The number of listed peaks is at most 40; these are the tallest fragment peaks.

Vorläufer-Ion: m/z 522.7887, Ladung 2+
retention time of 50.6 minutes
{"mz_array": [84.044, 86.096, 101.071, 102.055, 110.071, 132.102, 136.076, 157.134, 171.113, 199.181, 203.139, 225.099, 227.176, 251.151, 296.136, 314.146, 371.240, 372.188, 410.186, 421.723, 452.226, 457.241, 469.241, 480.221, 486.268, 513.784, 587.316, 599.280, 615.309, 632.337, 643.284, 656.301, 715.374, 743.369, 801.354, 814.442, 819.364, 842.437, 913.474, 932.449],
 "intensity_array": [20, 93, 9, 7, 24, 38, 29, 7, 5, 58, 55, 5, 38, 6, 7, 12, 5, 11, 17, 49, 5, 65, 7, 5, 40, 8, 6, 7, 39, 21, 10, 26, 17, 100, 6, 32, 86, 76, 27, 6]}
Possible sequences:
* RLTDEQVAL | very strong, 99%
PTMs: none
Theoretical neutral mass: 1043.5611 Da
Bond coverage: 6 of 8
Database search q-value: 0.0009
Species: Homo sapiens
Assigned peaks: 84.044 E-H2O immonium; 86.096 L/I immonium; 101.071 Q immonium; 102.055 E immonium; 132.102 y1; 171.113 internal VA; 203.139 y2; 371.240 b3; 372.188 b6^2; 421.723 b7^2; 457.241 b8^2; 469.241 b4-NH3; 486.268 b4; 513.784 parent-H2O^2; 587.316 a5; 615.309 b5; 715.374 a6; 743.369 b6; 814.442 a7; 842.437 b7; 913.474 b8

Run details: The sample was sourced from Homo sapiens. Experimental condition: run type: fraction series; strain: SK-N-MC expressing HLA-A*02:01; material: cells; health: Ewing sarcoma; treatment: interferon gamma; dose: 100 IU/mL; time: 24 h; extract: HLA class I peptides (bb7.2 immunoprecipitation); fraction: 7. No digest: the peptides were measured without adding a protease. The instrument in this experiment was Orbitrap Fusion; ions were fragmented by HCD.